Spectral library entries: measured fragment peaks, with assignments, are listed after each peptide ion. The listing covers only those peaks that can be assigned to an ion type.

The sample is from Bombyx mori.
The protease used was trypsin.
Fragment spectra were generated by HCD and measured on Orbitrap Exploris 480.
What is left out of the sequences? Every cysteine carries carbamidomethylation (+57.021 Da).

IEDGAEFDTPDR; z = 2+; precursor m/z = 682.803
{1122.472, 100} [y10]
{215.140, 63} [a2]
{175.119, 62} [y1]
{488.248, 50} [y4]
{1007.445, 43} [y9]
{879.386, 40} [y7]
{750.344, 40} [y6]
{243.134, 31} [b2]
{1251.515, 28} [y11]
{387.199, 22} [y3]
{603.275, 19} [y5]
{950.425, 14} [y8]
{1233.510, 11} [y11-H2O]
{370.172, 11} [y3-NH3]
{244.093, 10} [internal DGA]
{373.134, 9} [internal EDGA]
{358.162, 8} [b3]
{1104.454, 8} [y10-H2O]
{861.377, 7} [y7-H2O]
{302.099, 6} [internal EDG]
{173.056, 6} [internal DG]
{284.088, 6} [internal EDG-H2O]
{158.093, 5} [y1-NH3]
{290.149, 5} [y2]
{227.067, 4} [internal ED-H2O]
{245.075, 4} [internal ED]
{258.109, 4} [internal GAE]
Confidence: confident, 99%

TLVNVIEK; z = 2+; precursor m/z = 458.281
{187.144, 100} [a2]
{701.421, 33} [y6]
{214.119, 22} [internal VN]
{215.140, 21} [b2]
{313.188, 20} [internal VNV]
{129.102, 17} [y1-H2O]
{147.113, 15} [y1]
{602.353, 13} [y5]
{389.241, 12} [y3]
{130.087, 11} [y1-NH3]
{276.156, 10} [y2]
{258.145, 7} [y2-H2O]
{185.165, 6} [internal LV-CO]
{488.310, 5} [y4]
{426.274, 4} [internal LVNV]
{327.204, 4} [internal LVN]
{186.124, 4} [internal VN-CO]
{814.505, 3} [y7]
{213.160, 2} [internal LV]
{197.128, 2} [b2-H2O]
{456.246, 2} [internal NVIE]
{243.134, 2} [internal IE]
{585.327, 2} [y5-NH3]
Confidence: confident, 99%

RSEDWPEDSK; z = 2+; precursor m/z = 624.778
{488.211, 100} [b4]
{234.145, 92} [y2]
{1015.413, 88} [b8]
{674.291, 57} [b5]
{147.113, 37} [y1]
{575.269, 27} [y5]
{900.387, 26} [b7]
{349.173, 22} [y3]
{130.087, 22} [y1-NH3]
{761.348, 21} [y6]
{342.130, 16} [internal PED]
{615.774, 15} [precursor-H2O^2]
{216.135, 14} [y2-H2O]
{1102.448, 13} [b9]
{471.185, 11} [b4-NH3]
{872.392, 11} [a7]
{998.389, 8} [b8-NH3]
{557.257, 7} [y5-H2O]
{373.183, 6} [b3]
{227.103, 6} [internal PE]
{199.107, 5} [internal PE-CO]
{429.162, 5} [internal PEDS]
{657.264, 5} [b5-NH3]
{478.214, 4} [y4]
{159.092, 4} [imm W]
{743.336, 4} [y6-H2O]
{1074.451, 4} [a9]
{1084.439, 4} [b9-H2O]
{646.295, 4} [a5]
{331.163, 3} [y3-H2O]
{744.325, 3} [y6-NH3]
{997.400, 3} [b8-H2O]
{771.347, 3} [b6]
{386.176, 3} [b6^2]
{470.201, 3} [b4-H2O]
{337.649, 3} [b5^2]
{1092.443, 3} [y9]
Confidence: confident, 99%

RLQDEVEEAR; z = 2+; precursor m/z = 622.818
{246.157, 100} [y2]
{614.305, 97} [precursor-NH3^2]
{999.477, 66} [b8]
{175.119, 53} [y1]
{513.280, 46} [b4]
{732.354, 42} [y6]
{870.434, 33} [b7]
{971.483, 23} [a8]
{1088.525, 22} [y9]
{158.093, 17} [y1-NH3]
{375.200, 17} [y3]
{642.322, 17} [b5]
{741.391, 17} [b6]
{1070.513, 15} [b9]
{229.131, 13} [y2-NH3]
{603.311, 12} [y5]
{975.441, 12} [y8]
{157.109, 11} [y1-H2O]
{613.813, 10} [precursor-H2O^2]
{847.380, 10} [y7]
{1042.521, 9} [a9]
{496.257, 8} [b4-NH3]
{842.438, 7} [a7]
{724.371, 6} [b6-NH3]
{853.409, 6} [b7-NH3]
{625.297, 5} [b5-NH3]
{253.167, 4} [b2-NH3]
{398.254, 4} [b3]
{714.345, 4} [y6-H2O]
{713.401, 3} [a6]
{958.421, 3} [y8-NH3]
Confidence: confident, 99%

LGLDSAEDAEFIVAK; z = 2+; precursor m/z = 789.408
{171.113, 100} [b2]
{218.151, 88} [y2]
{1021.525, 81} [y9]
{317.219, 77} [y3]
{1179.590, 73} [y11]
{1294.619, 70} [y12]
{892.481, 61} [y8]
{1092.561, 56} [y10]
{286.141, 47} [internal GLD]
{430.303, 39} [y4]
{399.226, 38} [b4]
{577.374, 37} [y5]
{201.124, 36} [y2-NH3]
{229.119, 32} [internal LD]
{284.198, 26} [b3]
{200.140, 21} [y2-H2O]
{373.174, 21} [internal GLDS]
{463.182, 21} [internal DAEF]
{316.118, 20} [internal AED]
{203.067, 18} [internal DS]
{159.077, 14} [internal SA]
{403.146, 14} [internal DSAE]
{201.087, 13} [internal AE]
{1003.515, 13} [y9-H2O]
{261.162, 13} [internal FI]
{348.156, 13} [internal AEF]
{780.409, 13} [precursor-H2O^2]
{1464.734, 13} [y14]
Confidence: confident, 99%

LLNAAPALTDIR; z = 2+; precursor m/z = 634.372
{785.454, 100} [y7]
{288.204, 44} [y2]
{199.181, 28} [a2]
{1041.570, 25} [y10]
{856.491, 23} [y8]
{257.125, 16} [internal NAA]
{227.176, 15} [b2]
{186.088, 14} [internal NA]
{927.528, 14} [y9]
{341.221, 13} [b3]
{175.119, 12} [y1]
{299.172, 10} [internal LNA]
{370.210, 8} [internal LNAA]
{228.135, 7} [internal LN]
{158.093, 6} [y1-NH3]
{498.256, 5} [internal PALTD]
{688.402, 5} [y6]
{412.257, 5} [b4]
{393.230, 5} [y7^2]
{169.098, 4} [internal AP]
{617.368, 4} [y5]
{768.427, 3} [y7-NH3]
{141.103, 3} [internal AP-CO]
{1024.550, 3} [y10-NH3]
{215.140, 3} [internal LT]
{282.182, 3} [internal PAL]
{185.129, 2} [internal AL]
{157.134, 2} [internal AL-CO]
{271.178, 2} [y2-NH3]
Confidence: confident, 99%